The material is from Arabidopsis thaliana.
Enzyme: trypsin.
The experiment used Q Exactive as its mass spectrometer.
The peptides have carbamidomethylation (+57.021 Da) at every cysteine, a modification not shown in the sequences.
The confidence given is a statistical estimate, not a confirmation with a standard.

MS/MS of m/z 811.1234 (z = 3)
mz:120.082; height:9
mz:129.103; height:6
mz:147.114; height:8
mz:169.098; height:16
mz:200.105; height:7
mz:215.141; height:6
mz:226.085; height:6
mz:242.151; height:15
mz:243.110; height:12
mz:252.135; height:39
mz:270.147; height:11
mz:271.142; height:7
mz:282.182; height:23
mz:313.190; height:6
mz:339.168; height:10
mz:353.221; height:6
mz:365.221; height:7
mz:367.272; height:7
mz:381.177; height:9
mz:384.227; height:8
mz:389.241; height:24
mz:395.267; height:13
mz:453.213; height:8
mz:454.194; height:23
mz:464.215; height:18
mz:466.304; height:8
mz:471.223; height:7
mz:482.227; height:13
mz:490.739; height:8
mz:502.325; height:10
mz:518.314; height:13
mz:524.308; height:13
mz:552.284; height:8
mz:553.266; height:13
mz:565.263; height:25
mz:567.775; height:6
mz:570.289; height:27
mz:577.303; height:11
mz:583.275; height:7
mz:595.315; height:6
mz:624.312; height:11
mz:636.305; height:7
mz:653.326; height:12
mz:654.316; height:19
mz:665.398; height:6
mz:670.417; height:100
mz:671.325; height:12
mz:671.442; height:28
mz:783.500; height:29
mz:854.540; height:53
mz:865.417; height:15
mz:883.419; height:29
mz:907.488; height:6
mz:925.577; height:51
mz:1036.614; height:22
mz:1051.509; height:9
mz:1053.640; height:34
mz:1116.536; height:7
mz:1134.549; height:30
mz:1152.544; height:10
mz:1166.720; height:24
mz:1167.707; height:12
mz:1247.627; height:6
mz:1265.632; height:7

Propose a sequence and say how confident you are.
1) QNLDVTPDPATIIQAALPAILEK 0.99

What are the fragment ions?
129.103 -> y1-18, 147.114 -> y1, 169.098 -> internal PA, 200.105 -> internal QA, 215.141 -> internal TI, 226.085 -> b2-17, 242.151 -> internal IQ, 243.110 -> b2, 252.135 -> internal PAT-18, 270.147 -> internal PAT, 271.142 -> internal QAA, 282.182 -> internal ALP, 313.190 -> internal IQA, 339.168 -> b3-17, 353.221 -> internal AALP, 381.177 -> internal PDPA, 384.227 -> internal IQAA, 389.241 -> y3, 395.267 -> internal LPAI, 453.213 -> b4-18, 454.194 -> b4-17, 471.223 -> b4, 482.227 -> internal PDPAT, 502.325 -> y4, 518.314 -> y10-18(2+), 524.308 -> internal PAILE, 552.284 -> b5-18, 553.266 -> b5-17, 570.289 -> b5, 595.315 -> internal PDPATI, 653.326 -> b6-18, 654.316 -> b6-17, 670.417 -> y6, 783.500 -> y7, 854.540 -> y8, 865.417 -> b8-18, 883.419 -> b8, 925.577 -> y9, 1036.614 -> y10-17, 1051.509 -> b10, 1053.640 -> y10, 1134.549 -> b11-18, 1152.544 -> b11, 1166.720 -> y11, 1247.627 -> b12-18, 1265.632 -> b12

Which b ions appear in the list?
b2, b4, b5, b8, b10, b11 and b12.

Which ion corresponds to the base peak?
The ion observed at m/z 670.417 is y6. It represents the last 6 residues (PAILEK), charge 1+.